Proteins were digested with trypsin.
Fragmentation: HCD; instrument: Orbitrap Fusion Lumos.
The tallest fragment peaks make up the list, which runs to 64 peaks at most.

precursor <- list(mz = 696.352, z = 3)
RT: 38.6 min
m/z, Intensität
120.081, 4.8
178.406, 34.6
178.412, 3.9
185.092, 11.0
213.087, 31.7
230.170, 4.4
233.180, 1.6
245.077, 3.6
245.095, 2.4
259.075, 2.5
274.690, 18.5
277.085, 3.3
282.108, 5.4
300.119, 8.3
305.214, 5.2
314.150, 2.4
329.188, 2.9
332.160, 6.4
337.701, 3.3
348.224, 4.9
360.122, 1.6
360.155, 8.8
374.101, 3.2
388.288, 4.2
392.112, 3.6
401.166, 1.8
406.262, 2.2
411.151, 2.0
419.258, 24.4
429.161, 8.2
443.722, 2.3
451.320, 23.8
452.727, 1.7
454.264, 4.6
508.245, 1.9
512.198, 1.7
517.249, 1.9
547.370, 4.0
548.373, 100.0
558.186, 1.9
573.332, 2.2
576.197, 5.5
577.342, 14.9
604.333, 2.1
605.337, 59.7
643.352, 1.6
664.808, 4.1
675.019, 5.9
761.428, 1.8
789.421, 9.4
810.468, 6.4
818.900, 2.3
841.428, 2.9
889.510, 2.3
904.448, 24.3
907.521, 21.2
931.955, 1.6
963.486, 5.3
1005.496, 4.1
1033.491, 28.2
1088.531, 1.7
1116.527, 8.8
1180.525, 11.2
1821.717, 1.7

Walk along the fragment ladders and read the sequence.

From precursor m/z 696.352 and charge 3+, the neutral mass comes to 2086.034 Da.

y ladder from the C-terminus, baseline water + proton = 19.018:
y1 451.320: +432.302 = K(+304.21)
y2 548.373: +97.053 = P
y4 810.468: +262.095 = a mass that would fit D + F, or M + M
y5 907.521: +97.053 = P
Going from the last y ion to the whole peptide (MH+): 1179.52 = a gap that this step does not resolve

b ions read from the N-terminal end; the starting point is a proton (1.007):
b1 419.258: +418.251 = N with the terminal +304.21
b2 605.337: +186.079 = W
b4 789.421: +184.084 = a mass that would fit P + S
b5 904.448: +115.027 = D
b6 1033.491: +129.043 = E
b7 1180.525: +147.034 = M(+15.99)

Reading, N- to C-terminus: (tmtpro)-NW<184.084>DEM(ox)P<262.095>PK(tmtpro) (unresolved stretches are given as masses).

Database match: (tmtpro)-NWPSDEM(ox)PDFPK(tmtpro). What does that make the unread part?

- PS: calculated 184.085, observed 184.084
- DF: calculated 262.095, observed 262.095
Peptide mass: 2086.033 Da (calculated).

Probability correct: 0.99
Ion assignments: 451.320 (y1), 548.373 (y2), 274.690 (y2^2+), 348.224 (y3^2+), 810.468 (y4), 907.521 (y5), 454.264 (y5^2+), 419.258 (b1), 605.337 (b2), 789.421 (b4), 904.448 (b5), 1033.491 (b6), 1180.525 (b7), 889.510 (y5-H2O), 1116.527 (b7-CH4SO), 577.342 (a2), 761.428 (a4), 1005.496 (a6), 675.019 (parent-CH4SO^3+), 185.092 (internal PS), 213.087 (internal PD), 245.077 (internal DE), 245.095 (internal M(ox)P), 259.075 (internal EM(ox)-H2O), 277.085 (internal EM(ox)), 282.108 (internal PSD-H2O), 300.119 (internal PSD), 360.122 (internal M(ox)PD), 360.155 (internal PDF), 374.101 (internal DEM(ox)-H2O), 392.112 (internal DEM(ox)), 429.161 (internal PSDE), 576.197 (internal PSDEM(ox)), 120.081 (F immonium), 305.214 (intact tag)